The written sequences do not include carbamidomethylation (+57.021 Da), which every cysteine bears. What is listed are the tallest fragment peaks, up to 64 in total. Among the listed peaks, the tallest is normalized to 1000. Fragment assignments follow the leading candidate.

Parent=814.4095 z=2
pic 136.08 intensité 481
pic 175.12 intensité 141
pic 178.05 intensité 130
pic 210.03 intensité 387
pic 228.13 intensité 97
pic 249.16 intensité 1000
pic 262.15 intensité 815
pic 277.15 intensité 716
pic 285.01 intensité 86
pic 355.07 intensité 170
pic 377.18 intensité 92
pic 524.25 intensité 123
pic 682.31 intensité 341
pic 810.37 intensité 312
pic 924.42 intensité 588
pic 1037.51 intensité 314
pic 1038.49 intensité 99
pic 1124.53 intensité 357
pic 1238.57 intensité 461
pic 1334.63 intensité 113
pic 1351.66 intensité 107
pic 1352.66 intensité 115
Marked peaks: 249.16: a2 | 262.15: y2 | 277.15: b2 | 924.42: y8 | 136.08: immonium Y | 1238.57: y11 | 1124.53: y10 | 682.31: y6 | 1037.51: y9 | 810.37: y7 | 175.12: y1 | 524.25: y4 | 1352.66: y12 M+1 | 1334.63: y12-NH3 | 1351.66: y12 | 228.13: internal LN | 377.18: y3
What it could be: {"LYLNSLNQSAFDSR": "99%"}
Modifications: none | Elemental formula: C71H110N20O24 | Explained intensity: 88% | Bonds covered: 11 of 13 | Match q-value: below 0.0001 | Protein: NADPH-dependent 7-cyano-7-deazaguanine reductase (queF, Q9I037) | Precursor neutral mass: 1626.804 Da | Residues whose order the peaks leave open: L1-Y2, S9-A10

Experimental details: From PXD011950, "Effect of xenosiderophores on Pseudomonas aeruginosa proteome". Organism of origin: Pseudomonas aeruginosa PAO1. The sample: strain: PAO1; material: cell lysate; medium: iron-starvation medium. Peptides were produced with trypsin as the protease. Spectrometer: Q Exactive.